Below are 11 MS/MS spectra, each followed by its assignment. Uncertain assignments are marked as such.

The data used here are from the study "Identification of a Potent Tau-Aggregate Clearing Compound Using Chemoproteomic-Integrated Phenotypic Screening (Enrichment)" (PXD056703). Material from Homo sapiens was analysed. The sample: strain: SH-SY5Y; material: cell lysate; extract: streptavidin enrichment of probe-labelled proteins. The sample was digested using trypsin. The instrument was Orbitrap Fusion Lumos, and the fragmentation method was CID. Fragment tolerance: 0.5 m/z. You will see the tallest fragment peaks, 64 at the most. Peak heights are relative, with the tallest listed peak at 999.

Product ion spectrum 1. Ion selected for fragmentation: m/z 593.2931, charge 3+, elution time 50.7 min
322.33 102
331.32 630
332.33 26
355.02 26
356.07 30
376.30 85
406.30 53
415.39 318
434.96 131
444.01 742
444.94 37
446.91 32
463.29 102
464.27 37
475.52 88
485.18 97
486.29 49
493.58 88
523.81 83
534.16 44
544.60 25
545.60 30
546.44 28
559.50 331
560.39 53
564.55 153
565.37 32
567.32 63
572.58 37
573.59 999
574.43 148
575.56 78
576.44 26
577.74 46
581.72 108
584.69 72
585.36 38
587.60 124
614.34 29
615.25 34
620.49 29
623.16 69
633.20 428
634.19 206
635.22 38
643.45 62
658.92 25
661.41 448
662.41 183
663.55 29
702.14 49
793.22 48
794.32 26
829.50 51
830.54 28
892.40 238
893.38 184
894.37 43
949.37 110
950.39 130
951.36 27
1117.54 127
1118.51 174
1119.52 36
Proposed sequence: M(ox)ADEAVC(cam)VGPAPTSK(tmt)
Conf.: 0.99
Mass error: -0.8 ppm
Explained intensity: 74%
Precursor neutral mass: 1776.857 Da
Order not fixed by the main ion series: M1-A5, P12-T13
Interpreted peaks:
376.30	y1
463.29	y2
661.41	y4
331.32	y4^2+
829.50	y6
415.39	y6^2+
444.01	y7^2+
493.58	y8^2+
573.59	y9^2+
534.16	b5
633.20	b6
793.22	b7
892.40	b8
949.37	b9
475.52	b9^2+
523.81	b10^2+
1117.54	b11
559.50	b11^2+
643.45	y4-H2O
434.96	y7-H2O^2+
615.25	b6-H2O
564.55	y9-H2O^2+ or y3
587.60	parent-H2O^3+
464.27	y2 isotope
634.19	b6 isotope
662.41	y4 isotope
794.32	b7 isotope
830.54	y6 isotope

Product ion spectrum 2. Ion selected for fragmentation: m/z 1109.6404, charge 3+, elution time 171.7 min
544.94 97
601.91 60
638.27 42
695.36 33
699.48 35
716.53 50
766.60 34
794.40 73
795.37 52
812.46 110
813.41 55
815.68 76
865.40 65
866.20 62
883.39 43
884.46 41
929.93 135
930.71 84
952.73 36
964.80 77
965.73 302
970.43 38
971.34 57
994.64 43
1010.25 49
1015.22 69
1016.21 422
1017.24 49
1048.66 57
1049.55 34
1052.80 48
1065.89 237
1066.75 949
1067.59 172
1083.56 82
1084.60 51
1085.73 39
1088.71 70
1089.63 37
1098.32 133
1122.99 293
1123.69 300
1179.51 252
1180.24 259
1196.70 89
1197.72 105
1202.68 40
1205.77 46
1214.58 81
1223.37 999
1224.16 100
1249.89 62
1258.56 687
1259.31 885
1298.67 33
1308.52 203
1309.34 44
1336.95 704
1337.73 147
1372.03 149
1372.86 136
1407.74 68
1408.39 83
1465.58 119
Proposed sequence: TALLDAAGVASLLTTAEVVVTEIPK(tmt)EEK(tmt)
Conf.: 0.99
Mass error: -0.2 ppm
Explained intensity: 24%
Precursor neutral mass: 3325.899 Da
Order not fixed by the main ion series: T1-A6, A7-V9, T14-A16, E17-V20, T21-I23, P24-K28
Interpreted peaks:
1088.71	y5
544.94	y5^2+
716.53	y8^2+
929.93	y12^2+
1122.99	y16^2+
1179.51	y17^2+
1258.56	y19^2+
1372.03	y22^2+
812.46	b9
883.39	b10
970.43	b11
1083.56	b12
1196.70	b13
638.27	b7-H2O
695.36	b8-H2O
794.40	b9-H2O
813.41	b9 isotope
1084.60	b12 isotope
1089.63	y5 isotope

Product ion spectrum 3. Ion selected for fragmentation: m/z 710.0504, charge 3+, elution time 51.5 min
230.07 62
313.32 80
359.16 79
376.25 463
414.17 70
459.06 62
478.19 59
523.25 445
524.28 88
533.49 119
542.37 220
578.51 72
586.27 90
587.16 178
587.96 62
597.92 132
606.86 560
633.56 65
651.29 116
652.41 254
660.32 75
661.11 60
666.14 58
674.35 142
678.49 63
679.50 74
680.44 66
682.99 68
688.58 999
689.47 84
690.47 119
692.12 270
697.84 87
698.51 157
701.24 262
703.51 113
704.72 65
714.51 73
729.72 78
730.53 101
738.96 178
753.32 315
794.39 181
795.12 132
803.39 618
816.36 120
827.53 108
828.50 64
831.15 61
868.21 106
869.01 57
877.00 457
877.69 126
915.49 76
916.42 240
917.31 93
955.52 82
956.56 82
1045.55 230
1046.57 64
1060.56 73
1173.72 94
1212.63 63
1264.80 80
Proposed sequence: K(tmt)VEQLQQEYTEM(ox)K(tmt)
Conf.: 0.70
Close rivals: (tmt)-KVEQLQQEYTEM(ox)K(tmt) (0.30)
Positional isomers that this scan does not fully resolve.
Precursor neutral mass: 2127.129 Da
Interpreted peaks for the first candidate:
376.25	y1
523.25	y2
652.41	y3
753.32	y4
916.42	y5
1045.55	y6
587.16	y7^2+
651.29	y8^2+
586.27	b3
714.51	b4
827.53	b5
414.17	b5^2+
955.52	b6
478.19	b6^2+
542.37	b7^2+
1212.63	b8
606.86	b8^2+
688.58	b9^2+
738.96	b10^2+
803.39	b11^2+
877.00	b12^2+
359.16	y1-NH3
533.49	b7-H2O^2+
597.92	b8-H2O^2+
679.50	b9-H2O^2+
794.39	b11-H2O^2+
524.28	y2 isotope
828.50	b5 isotope
917.31	y5 isotope
1046.57	y6 isotope

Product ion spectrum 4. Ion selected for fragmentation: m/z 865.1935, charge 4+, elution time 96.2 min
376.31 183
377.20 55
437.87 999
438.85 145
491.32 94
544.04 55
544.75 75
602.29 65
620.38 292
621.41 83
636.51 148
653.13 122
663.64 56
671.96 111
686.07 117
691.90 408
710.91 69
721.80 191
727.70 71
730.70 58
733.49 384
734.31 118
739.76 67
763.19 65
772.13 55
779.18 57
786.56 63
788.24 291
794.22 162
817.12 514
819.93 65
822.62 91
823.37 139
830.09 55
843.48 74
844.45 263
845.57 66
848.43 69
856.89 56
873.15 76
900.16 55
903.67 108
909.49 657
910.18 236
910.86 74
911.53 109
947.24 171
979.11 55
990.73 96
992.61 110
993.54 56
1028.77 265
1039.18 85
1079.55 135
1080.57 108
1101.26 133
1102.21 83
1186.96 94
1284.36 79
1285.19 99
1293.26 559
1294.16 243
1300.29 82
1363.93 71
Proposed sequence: (tmt)-DGK(tmt)N(deam)NVAIAVTYNHDGSYSMQIEDK(tmt)
Conf.: 0.80
Close rivals: (tmt)-DGK(tmt)NN(deam)VAIAVTYNHDGSYSMQIEDK(tmt) (0.15)
Positional isomers that this scan does not fully resolve.
Precursor neutral mass: 3456.745 Da
Interpreted peaks for the first candidate:
376.31	y1
491.32	y2
620.38	y3
733.49	y4
992.61	y6
1079.55	y7
819.93	y12^2+
437.87	b4^2+
636.51	b8^2+
671.96	b9^2+
721.80	b10^2+
772.13	b11^2+
910.86	b13^2+
979.11	b14^2+
653.13	b14^3+
909.49	b21^3+
947.24	b22^3+
602.29	y3-H2O
843.48	y5-H2O
844.45	y5-NH3 or b12-H2O^2+
377.20	y1 isotope
621.41	y3 isotope
734.31	y4 isotope
993.54	y6 isotope
1080.57	y7 isotope

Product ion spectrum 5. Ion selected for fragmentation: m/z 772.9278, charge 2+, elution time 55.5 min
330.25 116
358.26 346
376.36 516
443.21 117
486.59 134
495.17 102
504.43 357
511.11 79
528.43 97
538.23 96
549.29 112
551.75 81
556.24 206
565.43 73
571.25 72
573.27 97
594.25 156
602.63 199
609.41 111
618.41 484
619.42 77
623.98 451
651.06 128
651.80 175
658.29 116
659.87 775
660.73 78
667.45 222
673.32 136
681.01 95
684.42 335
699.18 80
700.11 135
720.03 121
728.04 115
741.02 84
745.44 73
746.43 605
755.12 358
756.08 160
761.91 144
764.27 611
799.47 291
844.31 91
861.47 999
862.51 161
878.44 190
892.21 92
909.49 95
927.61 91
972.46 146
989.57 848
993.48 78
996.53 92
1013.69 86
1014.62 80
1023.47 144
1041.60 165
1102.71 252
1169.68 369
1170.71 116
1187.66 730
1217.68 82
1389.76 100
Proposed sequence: LITDLQDQNQK(tmt)
Conf.: 0.99
Mass error: +0.1 ppm
Explained intensity: 61%
Precursor neutral mass: 1543.841 Da
Order not fixed by the main ion series: none
Interpreted peaks:
376.36	y1
504.43	y2
618.41	y3
746.43	y4
861.47	y5
989.57	y6
1102.71	y7
551.75	y7^2+
1217.68	y8
609.41	y8^2+
659.87	y9^2+
443.21	b4
556.24	b5
684.42	b6
799.47	b7
927.61	b8
1041.60	b9
1169.68	b10
358.26	y1-H2O
667.45	b6-NH3
909.49	b8-H2O
1023.47	b9-H2O
528.43	a5
764.27	parent-H2O^2+
619.42	y3 isotope
862.51	y5 isotope
1170.71	b10 isotope

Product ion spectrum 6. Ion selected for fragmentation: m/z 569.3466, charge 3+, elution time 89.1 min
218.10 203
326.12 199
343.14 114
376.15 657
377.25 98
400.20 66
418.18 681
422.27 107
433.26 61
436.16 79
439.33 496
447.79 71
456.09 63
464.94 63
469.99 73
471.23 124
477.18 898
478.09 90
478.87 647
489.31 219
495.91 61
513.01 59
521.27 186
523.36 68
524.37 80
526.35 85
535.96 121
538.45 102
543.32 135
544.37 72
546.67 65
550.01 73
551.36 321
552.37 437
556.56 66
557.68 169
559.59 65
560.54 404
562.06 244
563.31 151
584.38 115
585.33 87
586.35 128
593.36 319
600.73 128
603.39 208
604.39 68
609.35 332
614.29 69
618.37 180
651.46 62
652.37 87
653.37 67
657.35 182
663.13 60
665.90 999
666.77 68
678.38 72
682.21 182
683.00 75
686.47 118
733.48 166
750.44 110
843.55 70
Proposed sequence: K(tmt)QVEEIFNLK(tmt)
Conf.: 0.70
Close rivals: (tmt)-KQVEEIFNLK(tmt) (0.15)
Positional isomers that this scan does not fully resolve.
Precursor neutral mass: 1705.018 Da
Interpreted peaks for the first candidate:
376.15	y1
489.31	y2
603.39	y3
750.44	y4
843.55	b5
422.27	b5^2+
478.87	b6^2+
552.37	b7^2+
609.35	b8^2+
665.90	b9^2+
471.23	y2-H2O
586.35	y3-NH3
733.48	y4-NH3
543.32	b7-H2O^2+
377.25	y1 isotope
604.39	y3 isotope

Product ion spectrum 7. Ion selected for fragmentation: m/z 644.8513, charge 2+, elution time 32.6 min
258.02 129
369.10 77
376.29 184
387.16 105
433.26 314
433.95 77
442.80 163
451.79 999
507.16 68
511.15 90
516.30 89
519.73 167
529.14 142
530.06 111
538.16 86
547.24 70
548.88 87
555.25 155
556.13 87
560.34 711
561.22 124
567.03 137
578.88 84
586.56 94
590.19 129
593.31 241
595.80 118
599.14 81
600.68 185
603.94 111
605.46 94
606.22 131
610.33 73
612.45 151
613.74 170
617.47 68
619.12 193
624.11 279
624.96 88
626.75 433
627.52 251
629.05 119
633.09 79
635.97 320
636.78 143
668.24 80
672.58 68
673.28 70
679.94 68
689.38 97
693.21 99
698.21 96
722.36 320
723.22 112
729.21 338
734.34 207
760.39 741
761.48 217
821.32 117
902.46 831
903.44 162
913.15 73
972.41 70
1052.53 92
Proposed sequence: SALEQPETGK(tmt)
Conf.: 0.45
Precursor neutral mass: 1287.688 Da
Interpreted peaks:
376.29	y1
433.26	y2
760.39	y5
529.14	b5
516.30	y3-H2O
511.15	b5-H2O
635.97	parent-H2O^2+
761.48	y5 isotope

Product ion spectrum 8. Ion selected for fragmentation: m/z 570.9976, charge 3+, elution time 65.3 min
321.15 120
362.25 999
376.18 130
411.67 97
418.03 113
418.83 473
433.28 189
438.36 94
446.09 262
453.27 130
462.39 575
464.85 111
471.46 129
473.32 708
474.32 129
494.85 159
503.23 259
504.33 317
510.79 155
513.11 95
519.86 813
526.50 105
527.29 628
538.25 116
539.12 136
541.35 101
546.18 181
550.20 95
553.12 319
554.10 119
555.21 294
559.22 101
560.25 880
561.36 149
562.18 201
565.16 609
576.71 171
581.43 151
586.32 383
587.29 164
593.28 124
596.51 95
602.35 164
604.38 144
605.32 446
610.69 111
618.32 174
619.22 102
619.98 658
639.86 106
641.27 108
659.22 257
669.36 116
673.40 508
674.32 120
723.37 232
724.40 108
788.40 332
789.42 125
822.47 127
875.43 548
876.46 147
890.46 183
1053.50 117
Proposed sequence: (tmt)-GISVHISN(deam)AEPK(tmt)
Conf.: 0.99
Mass error: -0.5 ppm
Explained intensity: 54%
Precursor neutral mass: 1709.971 Da
Order not fixed by the main ion series: G1-V4
Interpreted peaks:
376.18	y1
473.32	y2
602.35	y3
673.40	y4
788.40	y5
875.43	y6
438.36	y6^2+
494.85	y7^2+
586.32	b4
723.37	b5
362.25	b5^2+
418.83	b6^2+
462.39	b7^2+
519.86	b8^2+
555.21	b9^2+
619.98	b10^2+
453.27	b7-H2O^2+
510.79	b8-H2O^2+
565.16	parent-H2O^3+
474.32	y2 isotope
587.29	b4 isotope
674.32	y4 isotope
724.40	b5 isotope
789.42	y5 isotope
876.46	y6 isotope

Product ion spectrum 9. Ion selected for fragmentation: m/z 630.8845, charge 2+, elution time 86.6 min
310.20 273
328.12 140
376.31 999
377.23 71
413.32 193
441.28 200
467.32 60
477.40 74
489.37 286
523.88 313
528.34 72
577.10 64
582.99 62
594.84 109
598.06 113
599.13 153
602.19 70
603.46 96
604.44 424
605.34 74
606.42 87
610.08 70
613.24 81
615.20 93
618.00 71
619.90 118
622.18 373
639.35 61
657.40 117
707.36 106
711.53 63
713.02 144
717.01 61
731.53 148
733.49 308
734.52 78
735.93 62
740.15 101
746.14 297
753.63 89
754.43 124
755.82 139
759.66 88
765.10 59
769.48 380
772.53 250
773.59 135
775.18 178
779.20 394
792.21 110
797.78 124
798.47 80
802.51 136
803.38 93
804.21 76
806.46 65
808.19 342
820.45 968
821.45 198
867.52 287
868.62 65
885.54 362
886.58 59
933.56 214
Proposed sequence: LTLISEDIK(tmt)
Conf.: 0.99
Mass error: +0.4 ppm
Explained intensity: 61%
Precursor neutral mass: 1259.754 Da
Order not fixed by the main ion series: L1-T2
Interpreted peaks:
376.31	y1
489.37	y2
604.44	y3
733.49	y4
820.45	y5
933.56	y6
467.32	y6^2+
523.88	y7^2+
328.12	b3
441.28	b4
528.34	b5
657.40	b6
772.53	b7
885.54	b8
802.51	y5-H2O
310.20	b3-H2O
639.35	b6-H2O
754.43	b7-H2O
867.52	b8-H2O
413.32	a4
622.18	parent-H2O^2+
377.23	y1 isotope
605.34	y3 isotope
734.52	y4 isotope
773.59	b7 isotope
821.45	y5 isotope
868.62	b8-H2O isotope
886.58	b8 isotope

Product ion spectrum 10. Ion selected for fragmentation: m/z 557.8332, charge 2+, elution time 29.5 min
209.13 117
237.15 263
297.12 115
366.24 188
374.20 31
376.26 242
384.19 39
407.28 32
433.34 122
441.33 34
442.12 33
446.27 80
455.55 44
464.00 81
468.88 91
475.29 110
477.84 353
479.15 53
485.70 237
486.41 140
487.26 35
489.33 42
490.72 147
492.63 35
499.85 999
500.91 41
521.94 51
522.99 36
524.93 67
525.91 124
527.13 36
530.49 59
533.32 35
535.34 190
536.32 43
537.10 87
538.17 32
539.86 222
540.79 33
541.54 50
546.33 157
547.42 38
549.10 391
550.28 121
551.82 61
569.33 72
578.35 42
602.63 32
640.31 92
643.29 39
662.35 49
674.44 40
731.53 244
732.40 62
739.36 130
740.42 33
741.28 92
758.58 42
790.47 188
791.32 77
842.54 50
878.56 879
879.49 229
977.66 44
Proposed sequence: HVFGQAVK(tmt)
Conf.: 0.99
Mass error: +1.9 ppm
Explained intensity: 43%
Precursor neutral mass: 1113.652 Da
Order not fixed by the main ion series: none
Interpreted peaks:
376.26	y1
475.29	y2
546.33	y3
674.44	y4
731.53	y5
878.56	y6
977.66	y7
489.33	y7^2+
237.15	b2
384.19	b3
441.33	b4
569.33	b5
640.31	b6
739.36	b7
209.13	a2
366.24	b3-H2O or y5^2+
549.10	parent-H2O^2+
547.42	y3 isotope
732.40	y5 isotope
740.42	b7 isotope
879.49	y6 isotope

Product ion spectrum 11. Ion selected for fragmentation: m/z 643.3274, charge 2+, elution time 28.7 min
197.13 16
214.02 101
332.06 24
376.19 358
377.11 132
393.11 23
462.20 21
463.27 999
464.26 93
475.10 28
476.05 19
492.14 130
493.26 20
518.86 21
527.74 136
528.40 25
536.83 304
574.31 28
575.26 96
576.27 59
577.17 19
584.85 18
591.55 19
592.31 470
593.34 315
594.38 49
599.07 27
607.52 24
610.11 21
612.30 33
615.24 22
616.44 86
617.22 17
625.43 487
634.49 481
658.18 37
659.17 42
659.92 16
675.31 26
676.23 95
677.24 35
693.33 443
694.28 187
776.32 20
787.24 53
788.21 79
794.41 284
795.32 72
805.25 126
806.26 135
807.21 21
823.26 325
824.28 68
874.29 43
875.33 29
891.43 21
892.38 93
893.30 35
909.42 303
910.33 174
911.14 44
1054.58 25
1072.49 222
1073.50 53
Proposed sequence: VNYDTTESK(tmt)
Conf.: 0.99
Mass error: +0.2 ppm
Explained intensity: 75%
Precursor neutral mass: 1284.640 Da
Order not fixed by the main ion series: V1-N2
Interpreted peaks:
376.19	y1
463.27	y2
592.31	y3
693.33	y4
794.41	y5
909.42	y6
1072.49	y7
536.83	y7^2+
214.02	b2
377.11	b3
492.14	b4
694.28	b6
823.26	b7
574.31	y3-H2O
675.31	y4-H2O
776.32	y5-H2O
891.43	y6-H2O
1054.58	y7-H2O
527.74	y7-H2O^2+
197.13	b2-NH3
475.10	b4-NH3
676.23	b6-H2O
805.25	b7-H2O
806.26	b7-NH3
575.26	y3-NH3 or b5-H2O
892.38	y6-NH3 or b8-H2O
634.49	parent-H2O^2+
464.26	y2 isotope
493.26	b4 isotope
807.21	b7-NH3 isotope
824.28	b7 isotope
1073.50	y7 isotope